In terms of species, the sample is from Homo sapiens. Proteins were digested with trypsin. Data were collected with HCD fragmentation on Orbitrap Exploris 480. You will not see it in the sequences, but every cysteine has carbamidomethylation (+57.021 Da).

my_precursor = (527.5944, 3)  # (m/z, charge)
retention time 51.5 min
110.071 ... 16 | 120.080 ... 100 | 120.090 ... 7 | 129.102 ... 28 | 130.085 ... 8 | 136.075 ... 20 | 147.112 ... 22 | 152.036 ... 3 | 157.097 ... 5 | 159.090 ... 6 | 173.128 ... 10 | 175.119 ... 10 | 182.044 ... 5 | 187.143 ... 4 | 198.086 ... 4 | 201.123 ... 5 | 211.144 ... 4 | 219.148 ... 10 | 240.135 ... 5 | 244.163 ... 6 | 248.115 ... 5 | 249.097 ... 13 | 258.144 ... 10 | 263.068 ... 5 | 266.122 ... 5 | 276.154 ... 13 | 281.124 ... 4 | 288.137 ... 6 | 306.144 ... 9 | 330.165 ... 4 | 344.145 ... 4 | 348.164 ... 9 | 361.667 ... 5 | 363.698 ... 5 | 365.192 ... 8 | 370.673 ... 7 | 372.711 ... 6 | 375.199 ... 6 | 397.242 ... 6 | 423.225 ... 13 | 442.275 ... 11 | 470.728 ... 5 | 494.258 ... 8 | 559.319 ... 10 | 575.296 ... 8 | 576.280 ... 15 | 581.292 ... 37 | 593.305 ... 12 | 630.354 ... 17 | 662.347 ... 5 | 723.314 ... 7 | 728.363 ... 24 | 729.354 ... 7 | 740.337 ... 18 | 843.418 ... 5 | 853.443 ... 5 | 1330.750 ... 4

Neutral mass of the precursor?
Mass (neutral) 1579.761 Da, computed as (m/z − 1.00728) × 3.

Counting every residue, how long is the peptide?
It contains 13 residues.

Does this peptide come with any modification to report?
Yes, the peptide has oxidation on M6.

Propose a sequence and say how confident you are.
QHVLDM(ox)LFSAFEK (very high)

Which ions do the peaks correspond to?
110.07  Imm-H
120.08  Imm-F
129.10  y1-H2O
130.09  y1-NH3
147.11  y1
248.12  b2-H2O
249.10  b2-NH3
258.14  y2-H2O
263.07  int DM(ox)
266.12  b2
276.15  y2
306.14  int FSA
348.16  b3-NH3
361.67  b6-H2O^2+
365.19  b3
370.67  b6^2+
423.23  y3
494.26  y4
575.30  b5-H2O
576.28  b5-NH3
581.29  y5
593.31  b5
723.31  b6-NH3
728.36  y6
740.34  b6

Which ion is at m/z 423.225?
Ion y3 is the peak at m/z 423.225: the last 3 residues (FEK), charge 1+.